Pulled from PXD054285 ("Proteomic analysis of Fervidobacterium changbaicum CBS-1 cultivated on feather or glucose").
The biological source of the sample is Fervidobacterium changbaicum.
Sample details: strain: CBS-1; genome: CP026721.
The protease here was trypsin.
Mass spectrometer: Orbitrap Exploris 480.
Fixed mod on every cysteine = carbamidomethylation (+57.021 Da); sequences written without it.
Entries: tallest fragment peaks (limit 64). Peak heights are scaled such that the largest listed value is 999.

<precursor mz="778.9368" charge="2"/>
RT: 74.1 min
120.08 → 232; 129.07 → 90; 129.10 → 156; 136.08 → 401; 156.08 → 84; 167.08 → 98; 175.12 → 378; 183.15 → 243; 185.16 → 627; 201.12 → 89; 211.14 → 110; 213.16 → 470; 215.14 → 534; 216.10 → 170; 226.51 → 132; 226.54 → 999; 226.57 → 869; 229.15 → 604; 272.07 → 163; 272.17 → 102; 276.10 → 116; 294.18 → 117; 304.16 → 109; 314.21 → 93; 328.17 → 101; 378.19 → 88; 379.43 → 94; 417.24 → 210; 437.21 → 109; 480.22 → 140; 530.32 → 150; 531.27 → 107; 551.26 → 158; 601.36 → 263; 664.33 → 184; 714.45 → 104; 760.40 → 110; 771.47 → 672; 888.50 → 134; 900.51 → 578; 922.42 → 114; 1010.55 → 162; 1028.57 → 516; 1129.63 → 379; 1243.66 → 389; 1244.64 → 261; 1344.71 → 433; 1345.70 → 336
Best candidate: VLTNTQEGLALLER
ID confidence: 99%
Explained intensity: 50%
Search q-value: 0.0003
Taxon: Fervidobacterium changbaicum
Residues the ladder does not order: V1-L2
Ions assigned:
| m/z | ion |
|---|---|
| 175.12 | y1 |
| 185.16 | a2 |
| 213.16 | b2 |
| 215.14 | int. LT |
| 216.10 | int. TN |
| 304.16 | y2 |
| 314.21 | b3 |
| 417.24 | y3 |
| 530.32 | y4 |
| 601.36 | y5 |
| 664.33 | y12-NH3++ |
| 714.45 | y6 |
| 771.47 | y7 |
| 900.51 | y8 |
| 1010.55 | y9-H2O |
| 1028.57 | y9 |
| 1129.63 | y10 |
| 1243.66 | y11 |
| 1344.71 | y12 |